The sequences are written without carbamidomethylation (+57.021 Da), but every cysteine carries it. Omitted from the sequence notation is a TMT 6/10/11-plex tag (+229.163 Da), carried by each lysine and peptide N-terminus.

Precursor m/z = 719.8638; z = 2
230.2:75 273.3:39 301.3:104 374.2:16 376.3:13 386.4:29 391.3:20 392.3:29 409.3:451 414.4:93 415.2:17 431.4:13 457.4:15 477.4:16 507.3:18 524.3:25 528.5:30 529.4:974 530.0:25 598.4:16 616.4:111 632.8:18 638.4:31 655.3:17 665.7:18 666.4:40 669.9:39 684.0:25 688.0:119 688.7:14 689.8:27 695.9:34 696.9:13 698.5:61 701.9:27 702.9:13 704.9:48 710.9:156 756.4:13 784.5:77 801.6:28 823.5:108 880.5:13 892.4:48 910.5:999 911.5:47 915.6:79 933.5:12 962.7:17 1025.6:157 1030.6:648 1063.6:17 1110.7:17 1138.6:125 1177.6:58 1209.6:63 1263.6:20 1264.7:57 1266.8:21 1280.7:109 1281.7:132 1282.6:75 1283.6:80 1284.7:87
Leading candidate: AIDSPAMDFSR [99%]
Modified residues: only the fixed ones; Molecular formula: C59[13C]4H100N15[15N]O20S; Calculated monoisotopic mass: 1437.7125 Da; Precursor error: +0.4 ppm; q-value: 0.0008; Organism: Homo sapiens; Precursor neutral mass: 1437.713 Da; Residues the ladder does not order: P5-A6
Fragment ions:
- 273.3: a1
- 301.3: b1
- 386.4: a2
- 392.3: y3-17
- 409.3: y3
- 414.4: b2
- 524.3: y4
- 529.4: b3
- 598.4: b4-18
- 616.4: b4
- 638.4: y5-17
- 710.9: prec-18(2+)
- 784.5: b6
- 823.5: y7
- 892.4: y8-18
- 910.5: y8
- 911.5: y8 isotope
- 915.6: b7
- 1025.6: y9
- 1030.6: b8
- 1138.6: y10
- 1177.6: b9
- 1264.7: b10

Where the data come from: The sample derives from Homo sapiens. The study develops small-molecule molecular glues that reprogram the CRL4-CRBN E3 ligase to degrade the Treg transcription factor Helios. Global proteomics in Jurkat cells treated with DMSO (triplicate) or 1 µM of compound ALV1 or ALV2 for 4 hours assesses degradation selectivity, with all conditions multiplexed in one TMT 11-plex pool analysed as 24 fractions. The sample: run type: fraction series; strain: Jurkat; material: cells; health: T-cell acute lymphoblastic leukemia cell line; time: 4 hours; tmt channels: vehicle (DMSO) x3, ALV1 1 µM, ALV2 1 µM; fraction: 23. enzyme=trypsin. Acquired on Orbitrap Fusion Lumos with CID. Low-resolution MS/MS; allow 0.5 m/z on fragment masses.